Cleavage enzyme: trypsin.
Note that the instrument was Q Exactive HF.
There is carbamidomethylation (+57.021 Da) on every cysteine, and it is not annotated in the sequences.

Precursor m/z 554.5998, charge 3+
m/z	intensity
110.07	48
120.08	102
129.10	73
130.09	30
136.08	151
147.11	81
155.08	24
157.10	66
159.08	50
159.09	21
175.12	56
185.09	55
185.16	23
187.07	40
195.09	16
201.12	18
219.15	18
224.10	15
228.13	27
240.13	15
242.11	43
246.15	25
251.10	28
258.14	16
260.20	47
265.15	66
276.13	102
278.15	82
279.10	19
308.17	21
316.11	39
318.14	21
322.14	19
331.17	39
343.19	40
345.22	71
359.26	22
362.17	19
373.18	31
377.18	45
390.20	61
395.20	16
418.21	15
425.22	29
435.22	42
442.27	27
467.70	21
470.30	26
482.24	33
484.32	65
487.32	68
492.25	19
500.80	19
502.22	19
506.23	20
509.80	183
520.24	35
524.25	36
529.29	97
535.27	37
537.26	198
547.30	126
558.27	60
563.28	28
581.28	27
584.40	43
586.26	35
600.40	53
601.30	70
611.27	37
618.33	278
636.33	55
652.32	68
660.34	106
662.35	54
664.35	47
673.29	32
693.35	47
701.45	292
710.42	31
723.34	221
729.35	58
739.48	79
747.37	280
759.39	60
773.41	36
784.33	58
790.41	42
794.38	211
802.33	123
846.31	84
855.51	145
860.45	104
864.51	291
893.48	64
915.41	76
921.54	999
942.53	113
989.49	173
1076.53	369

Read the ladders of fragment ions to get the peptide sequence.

The neutral mass of the precursor (m/z 554.5998, 3+) is 1660.778 Da.

y ladder as read from the C-terminus, with water plus a proton (19.018) as the base:
y1 175.12: +156.10 = R
y2 246.15: +71.03 = A
y3 345.22: +99.07 = V
y? 547.30: +202.08 = a gap that fits A + M, or T + T (order open)
y? 618.33: +71.03 = A
y? 747.37: +129.04 = E
y? 860.45: +113.08 = L/I
y? 989.49: +129.04 = E
y? 1076.53: +87.04 = S
Gap from the last y ion to MH+: 585.25 = a gap, not read here

The b ladder begins at 1.007 (a proton) and is read from the N-terminus:
b2 279.10: +278.09 = a gap that fits D + Y, or F + M, or M + M(+15.99) (order open)
b? 586.26: +307.16 = a gap, not read here
b? 673.29: +87.03 = S
b? 802.33: +129.04 = E
b? 915.41: +113.08 = L/I

Combined: [278.09][307.16]SELEA[202.08]VAR. These steps give only the mass of each gap. L = Leu or Ile.

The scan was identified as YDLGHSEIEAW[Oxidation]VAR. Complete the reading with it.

278.09 = YD (calculated 278.090)
307.16 = LGH (calculated 307.164)
202.08 = W[Oxidation] (calculated 202.074)
Calculated mass 1660.785 Da; observed 1660.778 Da.

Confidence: 0.90
Identified fragments: 1076.53 y9, 747.37 y6, 618.33 y5, 989.49 y8, 136.08 imm. Y, 547.30 y4, 802.33 b7, 860.45 y7, 529.29 y4-H2O, 915.41 b8, 345.22 y3, 601.30 y5-NH3, 558.27 a5, 784.33 b7-H2O, 175.12 y1, 110.07 imm. H, 586.26 b5, 673.29 b6, 251.10 a2, 246.15 y2, 159.09 imm. W, 308.17 internal-LGH, 279.10 b2, 395.20 internal-LGHS